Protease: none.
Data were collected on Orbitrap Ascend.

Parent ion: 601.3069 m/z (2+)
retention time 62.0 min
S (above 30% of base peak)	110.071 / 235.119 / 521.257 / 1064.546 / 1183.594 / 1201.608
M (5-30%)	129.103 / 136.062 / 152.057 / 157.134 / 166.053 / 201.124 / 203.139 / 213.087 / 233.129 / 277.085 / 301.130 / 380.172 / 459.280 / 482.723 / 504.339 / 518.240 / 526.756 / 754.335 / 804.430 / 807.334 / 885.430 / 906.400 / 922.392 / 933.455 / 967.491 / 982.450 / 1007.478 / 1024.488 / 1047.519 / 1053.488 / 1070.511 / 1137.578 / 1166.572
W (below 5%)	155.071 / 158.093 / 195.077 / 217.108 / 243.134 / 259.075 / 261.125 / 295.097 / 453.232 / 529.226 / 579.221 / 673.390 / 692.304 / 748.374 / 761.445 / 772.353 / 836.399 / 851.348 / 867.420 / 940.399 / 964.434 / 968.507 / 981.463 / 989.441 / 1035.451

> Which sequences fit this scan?
HPYMKDLNAL
Assignment confidence: 99%

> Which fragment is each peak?
110.071,immonium H
203.139,y2
217.108,b2-H2O
235.119,b2
380.172,b3-H2O
526.756,b9-H2O++
529.226,b4
673.390,y6
748.374,internal PYMKDL
754.335,b6-H2O
772.353,b6
804.430,y7
867.420,b7-H2O
885.430,b7
967.491,y8
981.463,b8-H2O
982.450,b8-NH3
1047.519,y9-NH3
1053.488,b9-NH3
1064.546,y9
1070.511,b9
1201.608,precursor
Probable co-eluting peptide: HYDYIDVEM(+15.99)/2 at m/z 600.75, with y1 166.053, y2 295.097, b2 301.130, b4 579.221, b5 692.304, b6 807.334, b7 906.400